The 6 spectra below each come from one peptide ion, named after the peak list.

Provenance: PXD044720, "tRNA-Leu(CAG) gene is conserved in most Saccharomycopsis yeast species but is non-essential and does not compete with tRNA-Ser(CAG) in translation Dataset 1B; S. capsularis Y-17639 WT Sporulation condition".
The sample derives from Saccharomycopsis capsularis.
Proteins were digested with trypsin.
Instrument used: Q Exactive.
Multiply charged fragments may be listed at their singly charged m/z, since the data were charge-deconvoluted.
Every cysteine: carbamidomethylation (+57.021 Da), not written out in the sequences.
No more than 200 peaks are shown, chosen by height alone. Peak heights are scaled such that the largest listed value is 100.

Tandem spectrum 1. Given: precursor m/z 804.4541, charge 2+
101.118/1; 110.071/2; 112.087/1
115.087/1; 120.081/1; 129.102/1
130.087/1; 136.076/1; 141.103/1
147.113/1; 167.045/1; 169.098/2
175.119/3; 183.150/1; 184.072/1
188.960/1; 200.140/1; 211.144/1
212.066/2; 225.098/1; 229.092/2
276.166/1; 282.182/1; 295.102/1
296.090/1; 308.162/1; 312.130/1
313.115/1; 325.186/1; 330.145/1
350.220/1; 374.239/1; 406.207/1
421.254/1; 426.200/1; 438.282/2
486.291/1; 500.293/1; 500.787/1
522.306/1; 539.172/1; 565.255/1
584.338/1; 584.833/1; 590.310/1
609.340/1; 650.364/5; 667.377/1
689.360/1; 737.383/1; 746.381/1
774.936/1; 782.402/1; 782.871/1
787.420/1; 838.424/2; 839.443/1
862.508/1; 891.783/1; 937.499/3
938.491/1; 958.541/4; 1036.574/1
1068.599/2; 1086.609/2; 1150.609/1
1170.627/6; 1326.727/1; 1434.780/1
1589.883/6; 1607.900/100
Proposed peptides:
1) APIRPDIVHSVFTR (confidence 0.90)
Mods: none | Theoretical neutral mass: 1606.8944 Da | Precursor mass error: -0.4 ppm | Residues the ladder does not order: A1-P2, P5-D6, I7-V8, V11-F12
Fragment assignments:
175.12 y1
276.17 y2
522.31 y4
609.34 y5
958.54 y8
1170.63 y10
1326.73 y11
169.10 b2
282.18 b3
438.28 b4
650.36 b6
862.51 b8
500.29 b9^2
1086.61 b10
406.21 y3-NH3
421.25 b4-NH3
1068.60 b10-H2O
584.34 b11-H2O^2
584.83 b11-NH3^2
141.10 a2
1607.90 precursor
110.07 immonium H
112.09 immonium R-NH3
120.08 immonium F

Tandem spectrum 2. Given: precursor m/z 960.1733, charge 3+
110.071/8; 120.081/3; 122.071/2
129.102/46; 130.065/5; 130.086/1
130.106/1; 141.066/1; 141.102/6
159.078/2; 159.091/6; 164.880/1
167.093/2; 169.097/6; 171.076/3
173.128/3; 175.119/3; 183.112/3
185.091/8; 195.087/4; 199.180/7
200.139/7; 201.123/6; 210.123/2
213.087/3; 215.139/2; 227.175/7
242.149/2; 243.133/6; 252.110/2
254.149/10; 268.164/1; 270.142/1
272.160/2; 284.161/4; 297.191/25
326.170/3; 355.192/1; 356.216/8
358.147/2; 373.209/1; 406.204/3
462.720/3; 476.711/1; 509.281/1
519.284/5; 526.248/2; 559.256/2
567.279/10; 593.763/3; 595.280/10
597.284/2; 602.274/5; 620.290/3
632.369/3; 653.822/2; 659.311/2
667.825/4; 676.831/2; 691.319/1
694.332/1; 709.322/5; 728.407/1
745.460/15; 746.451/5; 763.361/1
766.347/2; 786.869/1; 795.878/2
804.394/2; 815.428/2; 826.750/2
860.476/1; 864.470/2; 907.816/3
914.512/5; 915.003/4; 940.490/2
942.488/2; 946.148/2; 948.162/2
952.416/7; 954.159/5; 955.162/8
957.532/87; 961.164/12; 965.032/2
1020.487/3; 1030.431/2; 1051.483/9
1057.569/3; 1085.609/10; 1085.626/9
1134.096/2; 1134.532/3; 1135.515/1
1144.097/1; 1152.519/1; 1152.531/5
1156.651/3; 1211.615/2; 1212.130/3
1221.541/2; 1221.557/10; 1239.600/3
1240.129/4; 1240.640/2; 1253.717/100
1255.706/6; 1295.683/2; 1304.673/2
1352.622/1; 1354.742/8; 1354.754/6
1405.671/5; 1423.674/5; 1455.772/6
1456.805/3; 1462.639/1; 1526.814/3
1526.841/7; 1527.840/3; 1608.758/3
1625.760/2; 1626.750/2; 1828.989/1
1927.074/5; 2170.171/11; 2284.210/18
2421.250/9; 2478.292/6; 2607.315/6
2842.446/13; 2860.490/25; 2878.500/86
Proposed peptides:
1) GTLEGHNGWVTSLATTPAKPDLLLSGSR (confidence 0.99)
Mods: none | Theoretical neutral mass: 2877.4985 Da | Precursor mass error: -0.1 ppm | Residues the ladder does not order: G1-T2, S25-S27
Fragment assignments:
175.12 y1
406.20 y4
519.28 y5
632.37 y6
745.46 y7
860.48 y8
957.53 y9
1085.63 y10
1156.65 y11
1253.72 y12
1354.75 y13
728.41 y14^2
1526.84 y15
914.51 y18^2
1927.07 y19
2170.17 y21
1085.61 y21^2
2284.21 y22
2421.25 y23
2478.29 y24
2607.32 y25
159.08 b2
272.16 b3
595.28 b6
709.32 b7
766.35 b8
952.42 b9
476.71 b9^2
1051.48 b10
526.25 b10^2
1152.53 b11
620.29 b12^2
676.83 b13^2
1423.67 b14
1625.76 b16
940.49 y9-NH3
1134.10 y22-NH3^2
1295.68 y25-NH3^2
141.07 b2-H2O
254.15 b3-H2O
691.32 b7-H2O
1134.53 b11-H2O
1135.52 b11-NH3
1221.56 b12-H2O
667.83 b13-H2O^2
1405.67 b14-H2O
1608.76 b16-NH3
804.39 b16-H2O^2
954.16 precursor-H2O^3
2878.50 precursor
141.10 PA-CO internal
167.09 GH-CO internal
169.10 PA internal
173.13 VT-CO internal
183.11 VT-H2O internal
185.09 PD-CO internal
195.09 GH internal
199.18 LL-CO internal
200.14 AK internal
201.12 VT internal
213.09 PD internal
215.14 TL internal
227.18 LL internal
243.13 LE internal
252.11 HN internal
270.14 TPA internal
297.19 PAK internal
326.17 PDL internal
358.15 NGW internal
110.07 immonium H
159.09 immonium W
1527.84 y15+i
1626.75 b16+i

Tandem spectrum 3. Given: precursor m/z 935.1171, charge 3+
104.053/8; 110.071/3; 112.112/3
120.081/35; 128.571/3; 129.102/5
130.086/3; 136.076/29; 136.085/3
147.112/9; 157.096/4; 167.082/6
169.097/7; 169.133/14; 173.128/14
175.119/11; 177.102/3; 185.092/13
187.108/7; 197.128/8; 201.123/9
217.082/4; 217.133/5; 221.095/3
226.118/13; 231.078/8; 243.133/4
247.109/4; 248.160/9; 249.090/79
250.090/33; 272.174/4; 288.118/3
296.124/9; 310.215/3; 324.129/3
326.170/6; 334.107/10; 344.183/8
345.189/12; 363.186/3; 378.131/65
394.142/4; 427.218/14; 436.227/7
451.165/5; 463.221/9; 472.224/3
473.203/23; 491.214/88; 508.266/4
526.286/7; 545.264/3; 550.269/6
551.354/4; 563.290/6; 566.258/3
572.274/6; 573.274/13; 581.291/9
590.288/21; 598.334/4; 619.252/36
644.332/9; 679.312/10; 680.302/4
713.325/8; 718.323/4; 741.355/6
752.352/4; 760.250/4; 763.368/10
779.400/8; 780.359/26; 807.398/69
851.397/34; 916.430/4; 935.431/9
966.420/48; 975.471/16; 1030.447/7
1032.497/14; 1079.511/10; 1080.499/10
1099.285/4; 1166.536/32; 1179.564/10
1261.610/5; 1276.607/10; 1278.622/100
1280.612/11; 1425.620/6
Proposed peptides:
1) VRTDATFP(ox)AGFMDVISLDATNENFR (confidence 0.90)
2) VRTDATFPAGFM(ox)DVISLDATNENFR (confidence 0.05)
Mods: oxidation on P8 | Theoretical neutral mass: 2802.3283 Da | Precursor mass error: +0.4 ppm | Residues the ladder does not order: V1-T6, F7-A9, M12-D13, V14-I15, N21-E22, N23-F24
Fragment assignments (best match):
175.12 y1
436.23 y3
679.31 y5
780.36 y6
851.40 y7
966.42 y8
1079.51 y9
1166.54 y10
1080.50 y19^2
644.33 b6
975.47 b9
1032.50 b10
1179.56 b11
590.29 b11^2
1425.62 b13
713.33 b13^2
1261.61 y11-H2O
120.08 b2-NH3^2
581.29 b11-H2O^2
288.12 TDA internal
394.14 FMD internal
451.17 GFMD internal
104.05 immonium M

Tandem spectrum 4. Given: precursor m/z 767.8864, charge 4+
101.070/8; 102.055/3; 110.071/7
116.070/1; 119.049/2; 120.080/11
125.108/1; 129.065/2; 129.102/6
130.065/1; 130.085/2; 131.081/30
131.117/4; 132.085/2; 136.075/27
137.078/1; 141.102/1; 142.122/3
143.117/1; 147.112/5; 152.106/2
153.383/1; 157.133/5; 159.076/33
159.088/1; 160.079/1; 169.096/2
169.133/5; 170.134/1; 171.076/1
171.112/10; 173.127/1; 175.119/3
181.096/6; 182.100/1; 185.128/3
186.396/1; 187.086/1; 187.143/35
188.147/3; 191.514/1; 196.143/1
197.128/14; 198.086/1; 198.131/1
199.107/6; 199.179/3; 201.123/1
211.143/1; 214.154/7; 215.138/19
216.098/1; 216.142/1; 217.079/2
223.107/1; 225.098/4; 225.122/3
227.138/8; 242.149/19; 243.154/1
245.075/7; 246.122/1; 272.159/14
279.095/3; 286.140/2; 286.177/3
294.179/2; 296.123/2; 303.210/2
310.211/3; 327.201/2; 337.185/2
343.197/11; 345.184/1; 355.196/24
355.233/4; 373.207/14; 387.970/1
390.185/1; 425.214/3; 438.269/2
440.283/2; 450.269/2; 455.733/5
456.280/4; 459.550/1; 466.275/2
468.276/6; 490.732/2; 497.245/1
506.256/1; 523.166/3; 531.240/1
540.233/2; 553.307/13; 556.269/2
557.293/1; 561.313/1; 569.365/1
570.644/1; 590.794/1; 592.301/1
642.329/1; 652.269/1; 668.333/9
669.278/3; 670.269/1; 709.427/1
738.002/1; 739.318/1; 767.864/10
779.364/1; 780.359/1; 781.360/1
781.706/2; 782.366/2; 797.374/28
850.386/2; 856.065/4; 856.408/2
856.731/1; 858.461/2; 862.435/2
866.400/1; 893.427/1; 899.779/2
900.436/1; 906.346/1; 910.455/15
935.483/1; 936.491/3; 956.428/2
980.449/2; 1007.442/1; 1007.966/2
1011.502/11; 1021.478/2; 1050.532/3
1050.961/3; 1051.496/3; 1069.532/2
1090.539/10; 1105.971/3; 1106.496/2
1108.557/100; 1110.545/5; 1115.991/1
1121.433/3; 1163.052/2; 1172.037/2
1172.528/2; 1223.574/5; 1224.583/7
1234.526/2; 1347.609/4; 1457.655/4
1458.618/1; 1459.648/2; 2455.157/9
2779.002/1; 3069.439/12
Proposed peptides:
1) SALTIQLIQSHFVDEYDPTIEDSYRK (confidence 0.99)
Mods: none | Theoretical neutral mass: 3067.5138 Da | Precursor mass error: +0.9 ppm | Residues the ladder does not order: S1-A2, I5-Q6, L7-Q9, S10-Y16
Fragment assignments:
147.11 y1
303.21 y2
466.28 y3
553.31 y4
668.33 y5
797.37 y6
910.46 y7
455.73 y7^2
1011.50 y8
506.26 y8^2
1108.56 y9
1223.57 y10
1050.96 y17^2
2455.16 y20
159.08 b2
272.16 b3
373.21 b4
129.10 y1-H2O
130.09 y1-NH3
779.36 y6-H2O
390.19 y6-H2O^2
893.43 y7-NH3
497.25 y8-H2O^2
1090.54 y9-H2O
1106.50 y18-NH3^2
355.20 b4-H2O
468.28 b5-H2O
709.43 b7-H2O
131.08 a2
157.13 AL-CO internal
171.11 PT-CO internal
181.10 PT-H2O internal
185.13 AL internal
187.14 LT-CO internal
197.13 LT-H2O internal
198.09 QS-H2O internal
199.11 PT internal
214.15 IQ-CO internal
215.14 LT internal
216.10 QS internal
217.08 DE-CO internal
225.10 SH internal
242.15 IQ internal
245.08 DE internal
279.10 YD internal
286.18 ALT internal
343.20 TIQ internal
355.23 IQL internal
456.28 LTIQ internal
523.17 DEYD internal
101.07 immonium Q
102.06 immonium E
110.07 immonium H
120.08 immonium F
136.08 immonium Y
132.09 a2+i
137.08 immonium Y+i
160.08 b2+i
182.10 PT-H2O internal+i
188.15 LT-CO internal+i
198.13 LT-H2O internal+i
216.14 LT internal+i
243.15 IQ internal+i

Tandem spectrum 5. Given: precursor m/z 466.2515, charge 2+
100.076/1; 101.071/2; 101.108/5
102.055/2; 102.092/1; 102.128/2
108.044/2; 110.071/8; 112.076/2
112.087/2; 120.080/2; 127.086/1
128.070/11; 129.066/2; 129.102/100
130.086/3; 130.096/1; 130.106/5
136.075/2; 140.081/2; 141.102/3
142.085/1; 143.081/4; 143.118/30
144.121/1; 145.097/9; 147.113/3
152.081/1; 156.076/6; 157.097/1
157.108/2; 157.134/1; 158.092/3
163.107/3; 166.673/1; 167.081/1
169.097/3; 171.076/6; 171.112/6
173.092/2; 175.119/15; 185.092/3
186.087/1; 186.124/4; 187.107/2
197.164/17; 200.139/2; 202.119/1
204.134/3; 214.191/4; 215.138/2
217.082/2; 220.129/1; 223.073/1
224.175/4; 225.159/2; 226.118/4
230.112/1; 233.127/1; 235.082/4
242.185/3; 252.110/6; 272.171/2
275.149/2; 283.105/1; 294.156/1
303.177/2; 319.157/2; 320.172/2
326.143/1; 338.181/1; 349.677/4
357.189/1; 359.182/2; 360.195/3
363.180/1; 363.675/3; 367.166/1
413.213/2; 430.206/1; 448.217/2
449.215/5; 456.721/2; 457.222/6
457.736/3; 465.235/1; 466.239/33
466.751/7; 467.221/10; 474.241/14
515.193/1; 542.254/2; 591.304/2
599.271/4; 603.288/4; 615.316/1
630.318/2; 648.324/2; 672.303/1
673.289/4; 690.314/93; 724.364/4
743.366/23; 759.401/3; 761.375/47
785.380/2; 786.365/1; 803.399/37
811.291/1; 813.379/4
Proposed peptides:
1) KISENGQR (confidence 0.99)
Mods: none | Theoretical neutral mass: 930.4883 Da | Precursor mass error: +0.2 ppm | Residues the ladder does not order: none
Fragment assignments:
175.12 y1
303.18 y2
360.20 y3
474.24 y4
603.29 y5
690.31 y6
803.40 y7
242.19 b2
157.11 y1-H2O
158.09 y1-NH3
672.30 y6-H2O
673.29 y6-NH3
786.37 y7-NH3
224.18 b2-H2O
225.16 b2-NH3
101.11 a1
214.19 a2
457.74 precursor-NH3^2
101.07 immonium Q
102.06 immonium E
112.09 immonium R-NH3

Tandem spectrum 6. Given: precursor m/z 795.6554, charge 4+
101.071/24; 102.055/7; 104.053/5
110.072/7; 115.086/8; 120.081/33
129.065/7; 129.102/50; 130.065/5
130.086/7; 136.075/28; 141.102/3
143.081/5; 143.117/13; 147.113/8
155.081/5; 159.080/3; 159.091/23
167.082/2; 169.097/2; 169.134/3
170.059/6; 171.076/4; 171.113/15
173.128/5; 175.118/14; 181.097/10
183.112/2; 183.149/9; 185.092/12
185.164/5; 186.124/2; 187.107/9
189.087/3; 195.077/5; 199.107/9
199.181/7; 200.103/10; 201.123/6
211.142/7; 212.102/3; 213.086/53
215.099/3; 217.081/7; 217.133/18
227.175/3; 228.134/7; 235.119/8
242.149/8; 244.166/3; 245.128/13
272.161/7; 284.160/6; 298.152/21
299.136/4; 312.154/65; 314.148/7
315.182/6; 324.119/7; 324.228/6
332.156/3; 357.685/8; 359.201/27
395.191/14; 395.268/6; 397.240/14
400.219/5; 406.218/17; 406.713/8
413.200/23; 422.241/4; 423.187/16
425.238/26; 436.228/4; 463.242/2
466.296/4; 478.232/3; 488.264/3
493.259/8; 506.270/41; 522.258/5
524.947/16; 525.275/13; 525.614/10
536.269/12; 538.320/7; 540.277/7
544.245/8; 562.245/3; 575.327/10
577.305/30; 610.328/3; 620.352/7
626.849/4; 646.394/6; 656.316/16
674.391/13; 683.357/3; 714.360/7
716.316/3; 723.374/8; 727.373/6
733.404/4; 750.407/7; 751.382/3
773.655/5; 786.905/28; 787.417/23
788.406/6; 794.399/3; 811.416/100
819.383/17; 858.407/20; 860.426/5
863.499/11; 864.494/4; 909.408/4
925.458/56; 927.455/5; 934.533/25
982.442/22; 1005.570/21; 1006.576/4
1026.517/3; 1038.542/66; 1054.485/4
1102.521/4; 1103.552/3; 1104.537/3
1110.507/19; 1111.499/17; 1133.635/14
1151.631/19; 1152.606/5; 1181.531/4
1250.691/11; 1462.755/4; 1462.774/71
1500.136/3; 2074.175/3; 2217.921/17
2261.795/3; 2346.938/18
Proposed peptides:
1) KWPTVDMPFSETGIQPDVIINPHAFPSR (confidence 0.99)
Mods: none | Theoretical neutral mass: 3178.5910 Da | Precursor mass error: +0.5 ppm | Residues the ladder does not order: K1-W2, P3-D6, S10-Q15, P26-S27
Fragment assignments:
175.12 y1
359.20 y3
506.27 y4
577.31 y5
714.36 y6
357.69 y6^2
811.42 y7
925.46 y8
1038.54 y9
1151.63 y10
1250.69 y11
683.36 y12^2
1462.77 y13
488.26 y13^3
315.18 b2
727.37 b6
858.41 b7
478.23 b8^2
1102.52 b9
723.37 y13-NH3^2
786.91 y14-H2O^2
298.15 b2-NH3
143.12 GI-CO internal
167.08 PS-H2O internal
171.11 GI internal
173.13 TV-CO internal
181.10 PT-H2O internal
183.11 TV-H2O internal
185.09 PS internal
187.11 VD-CO internal
189.09 SE-CO internal
199.11 PT internal
199.18 II-CO internal
201.12 TV internal
212.10 NP internal
213.09 PD internal
215.10 VD internal
217.08 SE internal
217.13 PF-CO internal
227.18 II internal
228.13 IN internal
235.12 PH internal
242.15 IQ internal
245.13 PF internal
272.16 TGI internal
312.15 PDV internal
314.15 PFS-H2O internal
332.16 PFS internal
400.22 TGIQ internal
413.20 PTVD internal
425.24 PDVI internal
538.32 PDVII internal
562.25 PFSET internal
101.07 immonium Q
102.06 immonium E
104.05 immonium M
110.07 immonium H
120.08 immonium F
159.09 immonium W